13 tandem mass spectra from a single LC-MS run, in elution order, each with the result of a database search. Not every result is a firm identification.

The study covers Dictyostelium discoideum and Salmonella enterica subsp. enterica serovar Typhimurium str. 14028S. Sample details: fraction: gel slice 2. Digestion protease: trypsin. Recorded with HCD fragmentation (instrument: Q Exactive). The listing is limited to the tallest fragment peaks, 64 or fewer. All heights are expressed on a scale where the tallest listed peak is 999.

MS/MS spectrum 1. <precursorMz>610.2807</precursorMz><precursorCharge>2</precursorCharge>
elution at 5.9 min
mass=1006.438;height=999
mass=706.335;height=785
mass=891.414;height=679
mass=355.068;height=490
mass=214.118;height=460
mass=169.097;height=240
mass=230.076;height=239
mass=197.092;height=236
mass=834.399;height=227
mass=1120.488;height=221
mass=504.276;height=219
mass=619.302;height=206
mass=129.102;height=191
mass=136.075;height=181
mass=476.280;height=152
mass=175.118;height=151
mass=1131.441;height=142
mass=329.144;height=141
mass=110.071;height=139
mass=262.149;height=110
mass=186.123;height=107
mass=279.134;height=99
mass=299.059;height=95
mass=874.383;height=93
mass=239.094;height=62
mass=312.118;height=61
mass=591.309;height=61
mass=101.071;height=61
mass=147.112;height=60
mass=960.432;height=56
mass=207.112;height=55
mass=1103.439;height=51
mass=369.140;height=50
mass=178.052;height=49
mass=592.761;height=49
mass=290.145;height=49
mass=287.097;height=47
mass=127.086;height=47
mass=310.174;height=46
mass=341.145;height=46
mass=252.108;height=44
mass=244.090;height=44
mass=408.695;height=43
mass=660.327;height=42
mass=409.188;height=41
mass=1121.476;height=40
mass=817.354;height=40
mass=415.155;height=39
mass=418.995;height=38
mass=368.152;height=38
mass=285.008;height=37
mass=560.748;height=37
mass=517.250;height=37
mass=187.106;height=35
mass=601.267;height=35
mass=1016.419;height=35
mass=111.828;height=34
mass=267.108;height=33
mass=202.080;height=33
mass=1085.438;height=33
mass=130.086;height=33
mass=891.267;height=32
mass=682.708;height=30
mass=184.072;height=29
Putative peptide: VNDGQSDTIS(fo)R, possible; else VNDGQSDT(fo)ISR, unlikely; else VNDGQS(fo)DTISR, unlikely
Interpreted peaks (first sequence): y1 at 175.118, y2 at 290.145, y4 at 504.276, y5 at 619.302, y6 at 706.335, y7 at 834.399, y8 at 891.414, y9 at 1006.438, y10 at 1120.488, y10(2+) at 560.748, b2 at 214.118, b3 at 329.144, y7-H2O(2+) at 408.695, y7-NH3(2+) at 409.188, y8-NH3 at 874.383, b2-NH3 at 197.092, b3-NH3 at 312.118, b4-H2O at 368.152, b4-NH3 at 369.140, a2 at 186.123, int ND-CO at 202.080, int ND at 230.076, int NDG at 287.097, int NDGQ at 415.155, Q immonium at 101.071

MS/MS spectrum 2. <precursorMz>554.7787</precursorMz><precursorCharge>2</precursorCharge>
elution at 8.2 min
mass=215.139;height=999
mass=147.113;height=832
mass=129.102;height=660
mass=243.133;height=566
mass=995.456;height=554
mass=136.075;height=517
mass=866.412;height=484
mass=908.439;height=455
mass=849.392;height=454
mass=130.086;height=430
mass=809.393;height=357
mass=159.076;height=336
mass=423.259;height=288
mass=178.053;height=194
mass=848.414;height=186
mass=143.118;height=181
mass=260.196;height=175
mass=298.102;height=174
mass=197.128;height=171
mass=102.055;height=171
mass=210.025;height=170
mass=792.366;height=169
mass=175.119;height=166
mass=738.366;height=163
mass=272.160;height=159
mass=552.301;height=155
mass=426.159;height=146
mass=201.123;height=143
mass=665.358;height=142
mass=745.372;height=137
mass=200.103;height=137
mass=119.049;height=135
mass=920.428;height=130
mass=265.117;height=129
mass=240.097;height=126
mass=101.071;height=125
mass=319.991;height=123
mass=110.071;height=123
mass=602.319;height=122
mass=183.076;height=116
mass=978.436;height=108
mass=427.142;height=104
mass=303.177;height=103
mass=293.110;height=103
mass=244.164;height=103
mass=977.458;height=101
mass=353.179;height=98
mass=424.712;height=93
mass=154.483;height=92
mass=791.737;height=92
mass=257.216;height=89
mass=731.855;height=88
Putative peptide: LEQE(cam)EYLK, likely
Interpreted peaks: y1 at 147.113, y2 at 260.196, y3 at 423.259, y4 at 552.301, y5 at 738.366, y6 at 866.412, y7 at 995.456, b2 at 243.133, y1-H2O at 129.102, y1-NH3 at 130.086, y6-H2O at 848.414, y6-NH3 at 849.392, y6-H2O(2+) at 424.712, y7-H2O at 977.458, y7-NH3 at 978.436, b3-H2O at 353.179, a2 at 215.139, int EY-CO at 265.117, int EY at 293.110, Q immonium at 101.071, E immonium at 102.055, Y immonium at 136.075

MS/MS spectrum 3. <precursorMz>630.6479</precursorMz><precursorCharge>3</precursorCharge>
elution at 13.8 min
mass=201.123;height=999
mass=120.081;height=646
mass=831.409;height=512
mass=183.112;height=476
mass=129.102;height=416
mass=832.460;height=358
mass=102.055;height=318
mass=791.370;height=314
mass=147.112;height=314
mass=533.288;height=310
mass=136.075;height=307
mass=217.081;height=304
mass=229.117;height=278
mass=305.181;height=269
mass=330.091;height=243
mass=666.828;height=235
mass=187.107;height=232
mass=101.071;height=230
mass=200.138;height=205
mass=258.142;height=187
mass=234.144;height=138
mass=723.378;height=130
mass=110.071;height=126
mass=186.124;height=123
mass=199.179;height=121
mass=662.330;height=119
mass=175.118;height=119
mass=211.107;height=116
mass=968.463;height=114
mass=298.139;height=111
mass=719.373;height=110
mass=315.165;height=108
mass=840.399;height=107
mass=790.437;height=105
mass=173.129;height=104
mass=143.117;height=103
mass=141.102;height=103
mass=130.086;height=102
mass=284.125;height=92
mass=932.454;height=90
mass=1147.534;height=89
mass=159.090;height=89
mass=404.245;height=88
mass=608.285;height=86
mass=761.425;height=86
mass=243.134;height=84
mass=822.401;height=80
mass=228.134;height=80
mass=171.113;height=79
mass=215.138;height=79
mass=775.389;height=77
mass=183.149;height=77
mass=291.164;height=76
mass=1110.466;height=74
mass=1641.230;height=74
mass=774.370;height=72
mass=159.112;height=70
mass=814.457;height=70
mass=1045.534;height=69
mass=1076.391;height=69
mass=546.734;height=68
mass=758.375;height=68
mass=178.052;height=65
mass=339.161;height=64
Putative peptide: EVSELK(cam)DQIEEEVASK, possible; else EVSELKD(cam)QIEEEVASK, unlikely
Interpreted peaks (first sequence): y1 at 147.112, y2 at 234.144, y3 at 305.181, y4 at 404.245, y5 at 533.288, y6 at 662.330, y7 at 791.370, y10 at 1147.534, y11(2+) at 666.828, y12(2+) at 723.378, y14(2+) at 831.409, b2 at 229.117, y1-H2O at 129.102, y1-NH3 at 130.086, y5-H2O(2+) at 258.142, y14-H2O(2+) at 822.401, b2-H2O at 211.107, b3-H2O at 298.139, b7-H2O at 840.399, b8-H2O at 968.463, a1 at 102.055, a2 at 201.123, int VA-CO at 143.117, int VS-CO at 159.112, int VA at 171.113, int VS at 187.107, int EL-CO at 215.138, int SE at 217.081, int EL at 243.134, Q immonium at 101.071

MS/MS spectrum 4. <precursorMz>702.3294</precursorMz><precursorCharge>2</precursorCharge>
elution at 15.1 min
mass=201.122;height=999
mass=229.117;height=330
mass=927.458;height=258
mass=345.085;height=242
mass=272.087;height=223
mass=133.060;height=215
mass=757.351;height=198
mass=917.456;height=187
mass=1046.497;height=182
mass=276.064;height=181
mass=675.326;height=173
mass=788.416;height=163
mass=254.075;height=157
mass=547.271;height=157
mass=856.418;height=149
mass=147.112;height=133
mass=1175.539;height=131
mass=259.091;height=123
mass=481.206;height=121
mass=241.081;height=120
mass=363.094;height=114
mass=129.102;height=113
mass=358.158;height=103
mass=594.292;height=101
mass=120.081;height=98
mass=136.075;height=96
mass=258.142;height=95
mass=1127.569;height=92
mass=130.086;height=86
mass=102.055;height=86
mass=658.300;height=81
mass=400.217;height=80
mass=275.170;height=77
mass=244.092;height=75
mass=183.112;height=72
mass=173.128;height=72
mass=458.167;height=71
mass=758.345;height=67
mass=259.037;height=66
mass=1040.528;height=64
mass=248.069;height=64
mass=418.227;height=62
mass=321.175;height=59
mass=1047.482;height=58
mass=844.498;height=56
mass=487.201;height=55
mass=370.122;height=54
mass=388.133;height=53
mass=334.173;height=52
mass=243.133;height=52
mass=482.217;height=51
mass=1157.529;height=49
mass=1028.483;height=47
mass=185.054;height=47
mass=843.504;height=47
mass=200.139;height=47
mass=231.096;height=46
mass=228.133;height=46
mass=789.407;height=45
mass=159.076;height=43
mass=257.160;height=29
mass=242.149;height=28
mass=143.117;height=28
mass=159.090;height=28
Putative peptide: DLEEELQEE(me)QK, probable
Interpreted peaks: y1 at 147.112, y2 at 275.170, y3 at 418.227, y4 at 547.271, y5 at 675.326, y6 at 788.416, y7 at 917.456, y8 at 1046.497, y9 at 1175.539, b2 at 229.117, b3 at 358.158, b4 at 487.201, y1-H2O at 129.102, y1-NH3 at 130.086, y2-H2O at 257.160, y2-NH3 at 258.142, y3-H2O at 400.217, y5-NH3 at 658.300, y8-H2O at 1028.483, y9-H2O at 1157.529, a2 at 201.122, int EE-CO at 231.096, int EE-H2O at 241.081, int LQ at 242.149, int LE at 243.133, int EE at 259.091, int EEE-H2O at 370.122, int EEE at 388.133, E immonium at 102.055

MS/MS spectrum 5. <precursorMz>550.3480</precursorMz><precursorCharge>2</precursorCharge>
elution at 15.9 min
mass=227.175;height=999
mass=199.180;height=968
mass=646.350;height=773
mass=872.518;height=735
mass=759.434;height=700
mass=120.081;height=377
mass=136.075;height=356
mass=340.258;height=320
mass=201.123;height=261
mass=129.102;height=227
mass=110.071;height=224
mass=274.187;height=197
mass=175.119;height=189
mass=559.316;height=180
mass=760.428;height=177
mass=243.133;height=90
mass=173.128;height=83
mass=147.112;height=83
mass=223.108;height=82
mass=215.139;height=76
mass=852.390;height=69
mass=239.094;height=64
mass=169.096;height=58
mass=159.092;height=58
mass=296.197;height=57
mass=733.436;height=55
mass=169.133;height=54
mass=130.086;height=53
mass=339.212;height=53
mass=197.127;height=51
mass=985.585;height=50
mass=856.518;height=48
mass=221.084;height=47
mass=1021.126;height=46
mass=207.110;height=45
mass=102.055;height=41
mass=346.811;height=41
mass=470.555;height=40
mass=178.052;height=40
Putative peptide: ILLISGVEVR as its M+1 isotope, confident
Interpreted peaks: y1 at 175.119, y2 at 274.187, y5 at 559.316, y6 at 646.350, y7 at 759.434, y8 at 872.518, b2 at 227.175, b3 at 340.258, a2 at 199.180, int IS-CO at 173.128, int IS at 201.123, E immonium at 102.055

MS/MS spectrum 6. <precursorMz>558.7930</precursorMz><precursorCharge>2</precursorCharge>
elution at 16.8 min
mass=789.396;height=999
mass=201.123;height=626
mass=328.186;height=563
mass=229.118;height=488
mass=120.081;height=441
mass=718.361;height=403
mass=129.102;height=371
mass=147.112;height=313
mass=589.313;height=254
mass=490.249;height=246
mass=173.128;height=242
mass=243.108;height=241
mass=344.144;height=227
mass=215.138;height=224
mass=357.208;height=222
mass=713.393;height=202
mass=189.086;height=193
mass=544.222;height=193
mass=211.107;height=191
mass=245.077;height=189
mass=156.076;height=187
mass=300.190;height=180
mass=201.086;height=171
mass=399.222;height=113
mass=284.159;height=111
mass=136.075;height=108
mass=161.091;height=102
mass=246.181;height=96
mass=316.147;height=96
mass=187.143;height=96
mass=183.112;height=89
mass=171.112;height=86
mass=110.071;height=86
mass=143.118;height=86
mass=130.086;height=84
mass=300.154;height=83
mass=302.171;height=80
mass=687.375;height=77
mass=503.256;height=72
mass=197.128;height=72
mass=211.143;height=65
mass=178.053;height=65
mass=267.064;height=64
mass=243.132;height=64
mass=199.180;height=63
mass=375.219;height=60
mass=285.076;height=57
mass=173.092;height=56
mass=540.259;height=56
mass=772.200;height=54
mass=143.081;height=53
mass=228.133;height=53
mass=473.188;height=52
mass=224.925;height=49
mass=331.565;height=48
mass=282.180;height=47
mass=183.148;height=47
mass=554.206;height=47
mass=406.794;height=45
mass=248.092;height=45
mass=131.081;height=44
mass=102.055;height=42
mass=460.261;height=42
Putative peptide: (fo)-SLVAEVDEVK, probable
Interpreted peaks: y1 at 147.112, y2 at 246.181, y3 at 375.219, y4 at 490.249, y5 at 589.313, y6 at 718.361, y7 at 789.396, b2 at 229.118, b3 at 328.186, b4 at 399.222, y1-H2O at 129.102, y1-NH3 at 130.086, y3-H2O at 357.208, b2-H2O at 211.107, a2 at 201.123, a3 at 300.190, int VA-CO at 143.118, int VA at 171.112, int AE-CO at 173.092, int AE at 201.086, int DE at 245.077, int VAE at 300.154, int EVD at 344.144, int EVDE at 473.188, E immonium at 102.055

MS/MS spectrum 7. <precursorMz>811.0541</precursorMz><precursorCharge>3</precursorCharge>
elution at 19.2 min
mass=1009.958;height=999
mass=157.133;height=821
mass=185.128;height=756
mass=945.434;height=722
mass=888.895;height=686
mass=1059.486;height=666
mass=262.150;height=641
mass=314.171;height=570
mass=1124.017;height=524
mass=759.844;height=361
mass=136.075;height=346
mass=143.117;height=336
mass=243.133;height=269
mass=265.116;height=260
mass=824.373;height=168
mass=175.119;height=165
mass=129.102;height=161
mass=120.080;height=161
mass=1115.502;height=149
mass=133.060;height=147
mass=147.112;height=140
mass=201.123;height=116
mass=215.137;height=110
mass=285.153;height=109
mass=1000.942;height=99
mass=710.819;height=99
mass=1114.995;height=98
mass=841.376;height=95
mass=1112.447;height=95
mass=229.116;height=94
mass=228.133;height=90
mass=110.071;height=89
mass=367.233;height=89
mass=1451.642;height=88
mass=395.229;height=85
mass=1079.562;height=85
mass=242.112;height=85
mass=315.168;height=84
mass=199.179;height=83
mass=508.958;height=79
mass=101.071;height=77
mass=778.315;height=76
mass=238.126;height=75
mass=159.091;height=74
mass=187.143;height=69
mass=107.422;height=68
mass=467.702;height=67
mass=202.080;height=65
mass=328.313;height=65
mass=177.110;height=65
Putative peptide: ALEVELEEVRDQLEE(me)EEDSR, unlikely; else ALEVELEEVRDQLEEE(me)EDSR, unlikely; else ALEVELEEVRDQLEEEE(me)DSR, unlikely
Interpreted peaks (first sequence): y1 at 175.119, y2 at 262.150, y6 at 778.315, y12(2+) at 759.844, y13(2+) at 824.373, y14(2+) at 888.895, y15(2+) at 945.434, y16(2+) at 1009.958, y17(2+) at 1059.486, y18(2+) at 1124.017, b2 at 185.128, b3 at 314.171, y16-H2O(2+) at 1000.942, y18-H2O(2+) at 1114.995, y18-NH3(2+) at 1115.502, b4-H2O at 395.229, a2 at 157.133, int EV-CO at 201.123, int LE-CO at 215.137, int EV at 229.116, int LE at 243.133, Q immonium at 101.071

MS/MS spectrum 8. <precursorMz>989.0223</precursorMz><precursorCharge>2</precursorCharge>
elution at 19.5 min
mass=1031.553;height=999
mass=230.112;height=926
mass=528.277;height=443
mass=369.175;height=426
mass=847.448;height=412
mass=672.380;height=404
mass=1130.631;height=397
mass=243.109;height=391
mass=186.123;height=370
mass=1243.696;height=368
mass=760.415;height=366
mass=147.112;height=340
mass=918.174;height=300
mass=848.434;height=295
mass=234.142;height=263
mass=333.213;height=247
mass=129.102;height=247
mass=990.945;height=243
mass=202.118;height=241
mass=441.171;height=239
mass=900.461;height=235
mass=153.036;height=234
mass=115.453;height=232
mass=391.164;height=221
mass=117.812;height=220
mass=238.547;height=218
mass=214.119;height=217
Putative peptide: INDNEFLVLASGQEIVSK as its M+1 isotope, probable
Interpreted peaks: y1 at 147.112, y2 at 234.142, y3 at 333.213, y7 at 760.415, y8 at 847.448, y10 at 1031.553, y11 at 1130.631, y12 at 1243.696, y1-H2O at 129.102, y9-H2O at 900.461

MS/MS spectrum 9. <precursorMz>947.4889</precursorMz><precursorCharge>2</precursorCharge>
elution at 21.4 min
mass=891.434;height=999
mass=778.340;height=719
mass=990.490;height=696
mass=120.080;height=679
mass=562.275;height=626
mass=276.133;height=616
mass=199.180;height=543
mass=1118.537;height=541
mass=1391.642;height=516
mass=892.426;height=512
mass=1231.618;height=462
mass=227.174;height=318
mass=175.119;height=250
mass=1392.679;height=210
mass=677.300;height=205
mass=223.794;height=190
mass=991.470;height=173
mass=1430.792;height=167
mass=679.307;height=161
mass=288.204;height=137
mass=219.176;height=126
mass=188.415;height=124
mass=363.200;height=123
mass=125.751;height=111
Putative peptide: LIFQC(cam)LQVLTDNC(cam)LR as its M+1 isotope, probable
Interpreted peaks: y1 at 175.119, y2 at 288.204, y4 at 562.275, y5 at 677.300, y7 at 891.434, b2 at 227.174, a2 at 199.180, int FQ at 276.133, F immonium at 120.080

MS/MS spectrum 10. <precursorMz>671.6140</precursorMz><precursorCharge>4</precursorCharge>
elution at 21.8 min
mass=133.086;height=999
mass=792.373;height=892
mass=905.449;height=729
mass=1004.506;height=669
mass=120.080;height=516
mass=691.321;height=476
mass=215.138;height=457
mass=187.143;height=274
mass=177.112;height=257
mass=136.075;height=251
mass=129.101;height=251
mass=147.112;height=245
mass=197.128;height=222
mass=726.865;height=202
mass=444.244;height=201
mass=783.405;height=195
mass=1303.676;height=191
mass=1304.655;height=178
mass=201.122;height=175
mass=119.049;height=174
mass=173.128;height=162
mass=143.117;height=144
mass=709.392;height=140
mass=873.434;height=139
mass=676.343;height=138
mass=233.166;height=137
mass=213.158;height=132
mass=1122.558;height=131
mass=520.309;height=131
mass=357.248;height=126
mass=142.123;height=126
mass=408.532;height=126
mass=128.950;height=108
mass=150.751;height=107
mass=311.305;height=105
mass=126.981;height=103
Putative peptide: ITASALSTLVSHAQNAIVLTENEATK as its M+1 isotope, probable
Interpreted peaks: y1 at 147.112, y6 at 691.321, y7 at 792.373, y8 at 905.449, y9 at 1004.506, b2 at 215.138, b5 at 444.244, b16(2+) at 783.405, y1-H2O at 129.101, b2-H2O at 197.128, a2 at 187.143, int LS-CO at 173.128, int LS at 201.122, int LV at 213.158

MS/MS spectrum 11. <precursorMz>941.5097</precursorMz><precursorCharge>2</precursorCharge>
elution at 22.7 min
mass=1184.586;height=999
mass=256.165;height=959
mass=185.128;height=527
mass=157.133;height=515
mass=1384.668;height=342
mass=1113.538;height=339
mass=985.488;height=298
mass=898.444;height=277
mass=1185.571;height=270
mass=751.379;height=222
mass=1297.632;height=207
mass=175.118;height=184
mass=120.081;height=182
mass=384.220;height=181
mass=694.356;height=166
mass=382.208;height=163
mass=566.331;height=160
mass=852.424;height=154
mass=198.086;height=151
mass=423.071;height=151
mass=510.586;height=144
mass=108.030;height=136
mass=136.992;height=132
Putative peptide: AIAIQSIAQSFGPQFFR as its M+1 isotope, confident
Interpreted peaks: y1 at 175.118, y5 at 694.356, y6 at 751.379, y7 at 898.444, y8 at 985.488, y9 at 1113.538, y10 at 1184.586, b2 at 185.128, b3 at 256.165, b6-H2O at 566.331, a2 at 157.133, F immonium at 120.081

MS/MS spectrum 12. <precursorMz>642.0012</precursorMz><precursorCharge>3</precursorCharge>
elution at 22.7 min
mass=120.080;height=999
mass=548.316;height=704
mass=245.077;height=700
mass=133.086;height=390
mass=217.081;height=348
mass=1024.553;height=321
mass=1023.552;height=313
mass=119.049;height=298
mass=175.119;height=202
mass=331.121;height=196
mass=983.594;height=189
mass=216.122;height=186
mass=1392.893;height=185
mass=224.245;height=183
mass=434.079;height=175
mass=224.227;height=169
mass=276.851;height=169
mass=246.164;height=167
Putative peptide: DEVSENIIGFSALPLYR as its M+1 isotope, probable
Interpreted peaks: y1 at 175.119, y4 at 548.316, y9 at 1023.552, b2 at 245.077, a2 at 217.081, F immonium at 120.080, y9 isotope at 1024.553

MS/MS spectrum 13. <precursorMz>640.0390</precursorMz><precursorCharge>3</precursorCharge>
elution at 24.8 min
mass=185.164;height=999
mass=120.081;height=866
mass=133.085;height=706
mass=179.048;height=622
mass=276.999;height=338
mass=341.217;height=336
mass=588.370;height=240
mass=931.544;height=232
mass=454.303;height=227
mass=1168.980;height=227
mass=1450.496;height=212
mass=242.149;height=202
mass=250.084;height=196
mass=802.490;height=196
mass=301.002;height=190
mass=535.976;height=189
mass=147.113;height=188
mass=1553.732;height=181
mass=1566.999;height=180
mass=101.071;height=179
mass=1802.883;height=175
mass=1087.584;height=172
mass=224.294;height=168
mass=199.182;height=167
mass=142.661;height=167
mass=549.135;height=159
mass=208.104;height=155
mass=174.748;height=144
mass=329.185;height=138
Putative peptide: VIQIINGFTETINTILK as its M+1 isotope, likely; else VIQIIN(deam)GFTETINTILK, unlikely
Interpreted peaks (first sequence): y1 at 147.113, y5 at 588.370, y7 at 802.490, y8 at 931.544, b3 at 341.217, b4 at 454.303, a2 at 185.164, int IQ at 242.149, Q immonium at 101.071, F immonium at 120.081